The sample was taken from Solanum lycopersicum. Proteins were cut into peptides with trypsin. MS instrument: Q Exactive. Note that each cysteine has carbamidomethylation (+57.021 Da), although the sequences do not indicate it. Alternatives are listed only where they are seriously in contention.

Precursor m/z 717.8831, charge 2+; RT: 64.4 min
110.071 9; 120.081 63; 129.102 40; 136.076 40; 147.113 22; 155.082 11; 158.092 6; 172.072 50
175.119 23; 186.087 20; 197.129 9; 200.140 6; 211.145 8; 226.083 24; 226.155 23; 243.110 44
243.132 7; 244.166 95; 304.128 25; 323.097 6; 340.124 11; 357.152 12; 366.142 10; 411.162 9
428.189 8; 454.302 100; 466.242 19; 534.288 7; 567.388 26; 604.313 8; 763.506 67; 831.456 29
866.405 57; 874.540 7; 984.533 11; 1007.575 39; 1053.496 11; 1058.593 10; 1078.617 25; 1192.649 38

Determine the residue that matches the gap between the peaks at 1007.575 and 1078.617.
Here the gap is 71.042, a match for alanine (A) with its residue mass of 71.037.

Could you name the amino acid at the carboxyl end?
K, that is, lysine.

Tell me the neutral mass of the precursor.
Subtract 1.00728 from the m/z and multiply the result by 2: 1433.752 Da.

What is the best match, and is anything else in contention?
NGANADEPVLPLPK (very high)

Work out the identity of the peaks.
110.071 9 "?"; 120.081 63 "?"; 129.102 40 "y1-H2O+"; 136.076 40 "?"; 147.113 22 "y1+"; 155.082 11 "?"; 158.092 6 "AN-CO internal"; 172.072 50 "b2+"
175.119 23 "?"; 186.087 20 "AN internal"; 197.129 9 "PV internal"; 200.140 6 "?"; 211.145 8 "LP internal"; 226.083 24 "b3-NH3+"; 226.155 23 "y2-H2O+"; 243.110 44 "b3+"
243.132 7 "?"; 244.166 95 "y2+"; 304.128 25 "?"; 323.097 6 "?"; 340.124 11 "b4-NH3+"; 357.152 12 "b4+"; 366.142 10 "?"; 411.162 9 "b5-NH3+"
428.189 8 "b5+"; 454.302 100 "y4+"; 466.242 19 "?"; 534.288 7 "?"; 567.388 26 "y5+"; 604.313 8 "?"; 763.506 67 "y7+"; 831.456 29 "?"
866.405 57 "?"; 874.540 7 "y8-H2O+"; 984.533 11 "?"; 1007.575 39 "y9+"; 1053.496 11 "?"; 1058.593 10 "?"; 1078.617 25 "y10+"; 1192.649 38 "y11+"